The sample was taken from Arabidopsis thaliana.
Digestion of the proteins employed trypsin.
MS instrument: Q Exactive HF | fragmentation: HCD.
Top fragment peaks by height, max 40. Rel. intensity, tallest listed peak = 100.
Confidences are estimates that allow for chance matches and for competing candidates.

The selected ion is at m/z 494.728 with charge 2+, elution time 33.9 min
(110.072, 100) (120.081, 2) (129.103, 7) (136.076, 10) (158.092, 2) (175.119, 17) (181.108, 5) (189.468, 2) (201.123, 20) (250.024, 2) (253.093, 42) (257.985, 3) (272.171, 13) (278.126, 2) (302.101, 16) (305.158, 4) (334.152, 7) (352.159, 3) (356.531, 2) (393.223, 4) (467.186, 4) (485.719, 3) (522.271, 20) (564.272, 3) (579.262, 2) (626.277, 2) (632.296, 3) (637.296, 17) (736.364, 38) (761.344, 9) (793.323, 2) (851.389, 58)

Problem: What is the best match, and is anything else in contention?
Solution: HDVDEAFR
Conf.: confident, 99%

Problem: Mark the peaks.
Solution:
110.072 imm H
851.389 y7
253.093 b2
736.364 y6
522.271 y4
175.119 y1
637.296 y5
334.152 b3-18
467.186 b4
393.223 y3
305.158 y2-17
352.159 b3
485.719 p-18(2+)
158.092 y1-17
120.081 imm F

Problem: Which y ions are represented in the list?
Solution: y1, y3, y4, y5, y6 and y7.

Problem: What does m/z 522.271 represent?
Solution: The signal at m/z 522.271 corresponds to y4, namely the last 4 residues (EAFR), charge 1+.

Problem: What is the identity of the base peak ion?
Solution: Ion imm H is the peak at m/z 110.072: the immonium ion of histidine.

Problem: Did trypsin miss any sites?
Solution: No, none.